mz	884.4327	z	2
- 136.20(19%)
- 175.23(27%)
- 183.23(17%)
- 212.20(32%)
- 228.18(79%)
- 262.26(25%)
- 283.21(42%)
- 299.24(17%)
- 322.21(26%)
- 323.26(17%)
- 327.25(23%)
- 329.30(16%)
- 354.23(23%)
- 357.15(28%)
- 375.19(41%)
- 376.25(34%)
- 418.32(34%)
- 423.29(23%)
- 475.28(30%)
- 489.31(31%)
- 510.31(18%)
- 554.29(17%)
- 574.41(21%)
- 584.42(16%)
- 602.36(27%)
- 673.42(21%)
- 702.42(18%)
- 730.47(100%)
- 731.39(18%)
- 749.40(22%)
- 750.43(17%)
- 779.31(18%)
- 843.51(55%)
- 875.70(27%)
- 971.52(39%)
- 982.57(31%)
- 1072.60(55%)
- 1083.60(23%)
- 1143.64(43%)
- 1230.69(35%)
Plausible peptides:
  NGSDYSATQIGALAGVSR with an M+1 precursor, probability 90%
Formula: C73H119N23O28
Monoisotopic mass: 1765.8595 Da
Cleavages seen: 12 of 17
Residues whose order the peaks leave open: N1-Y5, G15-V16
Peak annotations:
- 136.20(19%) imm. Y
- 175.23(27%) y1
- 183.23(17%) ?
- 212.20(32%) ?
- 228.18(79%) ?
- 262.26(25%) y2
- 283.21(42%) ?
- 299.24(17%) ?
- 322.21(26%) ?
- 323.26(17%) ?
- 327.25(23%) ?
- 329.30(16%) ?
- 354.23(23%) ?
- 357.15(28%) b4-17
- 375.19(41%) ?
- 376.25(34%) ?
- 418.32(34%) y4
- 423.29(23%) ?
- 475.28(30%) ?
- 489.31(31%) y5
- 510.31(18%) ?
- 554.29(17%) ?
- 574.41(21%) ?
- 584.42(16%) y6-18
- 602.36(27%) y6
- 673.42(21%) y7
- 702.42(18%) ?
- 730.47(100%) y8
- 731.39(18%) y8 M+1
- 749.40(22%) ?
- 750.43(17%) ?
- 779.31(18%) b8-17
- 843.51(55%) y9
- 875.70(27%) precursor-17^2+
- 971.52(39%) y10
- 982.57(31%) ?
- 1072.60(55%) y11
- 1083.60(23%) ?
- 1143.64(43%) y12
- 1230.69(35%) y13

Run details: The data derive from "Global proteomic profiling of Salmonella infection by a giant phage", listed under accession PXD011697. The sample was sourced from Salmonella phage SPN3US. The sample: material: cells; medium: M9CA medium with glucose. The sample was digested using trypsin. Tandem mass spectra were obtained on Orbitrap Fusion Lumos. Fragment tolerance: 0.5 m/z.